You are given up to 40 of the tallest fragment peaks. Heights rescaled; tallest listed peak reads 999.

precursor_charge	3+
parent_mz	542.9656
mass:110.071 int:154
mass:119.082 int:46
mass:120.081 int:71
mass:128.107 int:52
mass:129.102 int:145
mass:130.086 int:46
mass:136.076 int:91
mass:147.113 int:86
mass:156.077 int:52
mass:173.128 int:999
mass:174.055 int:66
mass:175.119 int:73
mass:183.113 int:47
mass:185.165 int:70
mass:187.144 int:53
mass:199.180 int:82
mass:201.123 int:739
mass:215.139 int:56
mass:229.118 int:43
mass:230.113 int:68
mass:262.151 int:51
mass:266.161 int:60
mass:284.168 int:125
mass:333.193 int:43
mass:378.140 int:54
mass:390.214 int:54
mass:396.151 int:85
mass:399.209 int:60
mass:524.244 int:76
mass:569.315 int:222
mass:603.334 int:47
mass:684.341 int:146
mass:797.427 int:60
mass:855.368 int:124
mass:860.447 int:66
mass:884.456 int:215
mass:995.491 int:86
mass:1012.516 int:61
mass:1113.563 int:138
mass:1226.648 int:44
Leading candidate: SITVITQSIDGLHSR
P(correct): 99%
Modifications: none; Theoretical neutral mass: 1625.8737 Da; Mass error: +0.8 ppm; Cleavages seen: 11 of 14; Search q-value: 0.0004
Labelled peaks: 173.128 [a2], 201.123 [b2], 569.315 [y5], 884.456 [y8], 110.071 [imm. H], 684.341 [y6], 1113.563 [y10], 995.491 [y9-NH3], 175.119 [y1], 230.113 [internal TQ], 1012.516 [y9], 399.209 [y3], 797.427 [y7], 215.139 [internal IT], 390.214 [y7-H2O++], 187.144 [internal IT-CO], 262.151 [y2], 183.113 [b2-H2O], 1226.648 [y11], 229.118 [internal ID]

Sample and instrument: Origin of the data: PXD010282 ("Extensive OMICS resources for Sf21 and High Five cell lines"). The study covers Spodoptera frugiperda and Trichoplusia ni. Conditions of this sample: strain: Sf21; material: cells; extract: tryptic peptides, high pH reversed-phase prefractionated; method: MaxQuant Andromeda peak list, HCD FTMS. Digested with trypsin. Fragment m/z values are singly charged equivalents where a charge could be assigned, and as recorded otherwise.